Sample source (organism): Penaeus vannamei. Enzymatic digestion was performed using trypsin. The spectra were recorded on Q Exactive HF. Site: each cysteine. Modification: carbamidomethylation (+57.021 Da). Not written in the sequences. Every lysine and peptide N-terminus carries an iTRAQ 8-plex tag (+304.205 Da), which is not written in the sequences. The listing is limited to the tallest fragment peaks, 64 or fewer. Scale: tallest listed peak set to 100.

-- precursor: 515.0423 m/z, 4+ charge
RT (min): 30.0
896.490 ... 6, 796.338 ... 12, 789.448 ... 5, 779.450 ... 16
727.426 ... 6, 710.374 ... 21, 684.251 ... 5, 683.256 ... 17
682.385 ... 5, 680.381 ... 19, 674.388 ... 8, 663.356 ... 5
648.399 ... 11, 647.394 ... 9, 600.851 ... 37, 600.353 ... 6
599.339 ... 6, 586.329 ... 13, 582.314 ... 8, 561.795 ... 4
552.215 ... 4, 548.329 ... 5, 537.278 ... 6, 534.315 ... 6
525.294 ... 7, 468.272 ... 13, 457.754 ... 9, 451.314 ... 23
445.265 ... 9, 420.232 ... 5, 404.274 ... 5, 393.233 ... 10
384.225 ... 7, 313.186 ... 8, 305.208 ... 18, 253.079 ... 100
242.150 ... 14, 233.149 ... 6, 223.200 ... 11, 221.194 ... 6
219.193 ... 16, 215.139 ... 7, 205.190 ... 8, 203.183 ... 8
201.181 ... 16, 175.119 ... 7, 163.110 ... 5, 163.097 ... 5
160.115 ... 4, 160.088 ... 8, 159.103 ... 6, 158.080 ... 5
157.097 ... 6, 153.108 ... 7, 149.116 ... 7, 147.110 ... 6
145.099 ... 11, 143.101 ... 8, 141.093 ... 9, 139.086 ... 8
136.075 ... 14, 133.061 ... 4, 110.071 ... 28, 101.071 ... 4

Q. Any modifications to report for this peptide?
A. No reportable modification.

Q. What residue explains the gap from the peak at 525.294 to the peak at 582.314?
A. The residue matching the gap of 57.020 is glycine (G), residue mass 57.021.

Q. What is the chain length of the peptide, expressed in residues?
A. 13 residues in total.

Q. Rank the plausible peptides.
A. YGGQFPARPDNVK, confident, 99%

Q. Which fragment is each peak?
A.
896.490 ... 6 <n/a>, 796.338 ... 12 <n/a>, 789.448 ... 5 <n/a>, 779.450 ... 16 <y4>
727.426 ... 6 <n/a>, 710.374 ... 21 <b4>, 684.251 ... 5 <n/a>, 683.256 ... 17 <n/a>
682.385 ... 5 <n/a>, 680.381 ... 19 <n/a>, 674.388 ... 8 <y9++>, 663.356 ... 5 <n/a>
648.399 ... 11 <n/a>, 647.394 ... 9 <y3-NH3>, 600.851 ... 37 <y8++>, 600.353 ... 6 <n/a>
599.339 ... 6 <n/a>, 586.329 ... 13 <n/a>, 582.314 ... 8 <b3>, 561.795 ... 4 <n/a>
552.215 ... 4 <n/a>, 548.329 ... 5 <n/a>, 537.278 ... 6 <int PARPD>, 534.315 ... 6 <n/a>
525.294 ... 7 <b2>, 468.272 ... 13 <b1>, 457.754 ... 9 <n/a>, 451.314 ... 23 <y1>
445.265 ... 9 <n/a>, 420.232 ... 5 <n/a>, 404.274 ... 5 <n/a>, 393.233 ... 10 <n/a>
384.225 ... 7 <n/a>, 313.186 ... 8 <n/a>, 305.208 ... 18 <n/a>, 253.079 ... 100 <n/a>
242.150 ... 14 <n/a>, 233.149 ... 6 <n/a>, 223.200 ... 11 <n/a>, 221.194 ... 6 <n/a>
219.193 ... 16 <n/a>, 215.139 ... 7 <n/a>, 205.190 ... 8 <n/a>, 203.183 ... 8 <n/a>
201.181 ... 16 <n/a>, 175.119 ... 7 <n/a>, 163.110 ... 5 <n/a>, 163.097 ... 5 <n/a>
160.115 ... 4 <n/a>, 160.088 ... 8 <n/a>, 159.103 ... 6 <n/a>, 158.080 ... 5 <n/a>
157.097 ... 6 <n/a>, 153.108 ... 7 <n/a>, 149.116 ... 7 <n/a>, 147.110 ... 6 <n/a>
145.099 ... 11 <n/a>, 143.101 ... 8 <n/a>, 141.093 ... 9 <n/a>, 139.086 ... 8 <n/a>
136.075 ... 14 <imm Y>, 133.061 ... 4 <n/a>, 110.071 ... 28 <n/a>, 101.071 ... 4 <imm Q>

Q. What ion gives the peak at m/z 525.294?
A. The m/z 525.294 peak is b2, meaning the first 2 residues (YG), charge 1+.